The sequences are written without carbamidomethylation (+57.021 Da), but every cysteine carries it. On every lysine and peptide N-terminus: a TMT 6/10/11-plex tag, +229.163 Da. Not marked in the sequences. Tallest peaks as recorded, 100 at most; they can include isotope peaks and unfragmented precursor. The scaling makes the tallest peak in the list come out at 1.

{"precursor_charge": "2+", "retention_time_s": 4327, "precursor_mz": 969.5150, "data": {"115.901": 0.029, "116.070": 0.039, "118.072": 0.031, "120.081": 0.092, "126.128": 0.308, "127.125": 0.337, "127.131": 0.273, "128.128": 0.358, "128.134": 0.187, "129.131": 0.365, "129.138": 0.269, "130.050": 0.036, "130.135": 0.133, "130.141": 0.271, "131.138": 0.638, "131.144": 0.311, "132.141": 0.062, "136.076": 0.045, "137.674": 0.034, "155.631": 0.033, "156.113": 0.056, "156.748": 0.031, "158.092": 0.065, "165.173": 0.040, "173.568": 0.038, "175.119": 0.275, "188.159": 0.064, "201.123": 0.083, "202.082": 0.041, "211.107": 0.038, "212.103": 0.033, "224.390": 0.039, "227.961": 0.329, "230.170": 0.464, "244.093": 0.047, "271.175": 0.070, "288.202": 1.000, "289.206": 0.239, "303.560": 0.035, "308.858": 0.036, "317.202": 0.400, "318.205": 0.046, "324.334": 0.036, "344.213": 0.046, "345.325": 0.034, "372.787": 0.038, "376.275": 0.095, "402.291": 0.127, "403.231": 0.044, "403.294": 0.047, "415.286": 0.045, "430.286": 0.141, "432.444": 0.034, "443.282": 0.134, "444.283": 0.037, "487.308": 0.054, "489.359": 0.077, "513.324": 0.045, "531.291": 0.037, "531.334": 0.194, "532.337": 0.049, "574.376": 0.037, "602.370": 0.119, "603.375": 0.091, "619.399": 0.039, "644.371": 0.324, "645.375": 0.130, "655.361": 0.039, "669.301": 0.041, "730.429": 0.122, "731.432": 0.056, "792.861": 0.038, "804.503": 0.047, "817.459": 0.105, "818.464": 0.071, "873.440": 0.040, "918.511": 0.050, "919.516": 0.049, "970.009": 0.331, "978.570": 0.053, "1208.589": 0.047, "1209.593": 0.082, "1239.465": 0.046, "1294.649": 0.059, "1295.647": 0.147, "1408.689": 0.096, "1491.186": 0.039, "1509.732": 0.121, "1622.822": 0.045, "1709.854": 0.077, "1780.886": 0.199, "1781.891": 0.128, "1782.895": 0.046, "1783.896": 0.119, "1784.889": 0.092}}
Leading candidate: SITAQSTFNDLQDLR (prob. 0.90)
Error: +5.0 ppm; Cleavages seen: 13 of 14; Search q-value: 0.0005; Protein: Ras-related protein Rap1 (Rap1, P08645); Precursor neutral mass: 1937.015 Da; Specificity: one end was not made by the enzyme; Order not fixed by the main ion series: N9-D10
Peak annotations: y1 175.119, y2 288.202, y3 403.231, y4 531.291, y5 644.371, y7 873.440, y10 1208.589, b1 317.202, b2 430.286, b3 531.334, b4 602.370, b5 730.429, b6 817.459, b7 918.511, b10 1294.649, y1-NH3 158.092, y2-NH3 271.175, b3-H2O 513.324, a2 402.291, a4 574.376, int(QD) 244.093, imm. F 120.081, tag ion 230.170, reporter 126.128, reporter 127.125, reporter 127.131, reporter 128.128, reporter 128.134, reporter 129.131, reporter 129.138, reporter 130.135, reporter 130.141, reporter 131.138, reporter 131.144, reporter isotope 132.141, y2 isotope 289.206, b1 isotope 318.205, a2 isotope 403.294, b3 isotope 532.337, b4 isotope 603.375, y5 isotope 645.375, b5 isotope 731.432, b6 isotope 818.464, b7 isotope 919.516

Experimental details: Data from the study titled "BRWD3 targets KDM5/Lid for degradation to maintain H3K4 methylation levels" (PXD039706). The sample was sourced from Drosophila melanogaster. Digest: trypsin. For these measurements the instrument was Orbitrap Fusion and fragmentation was done by HCD.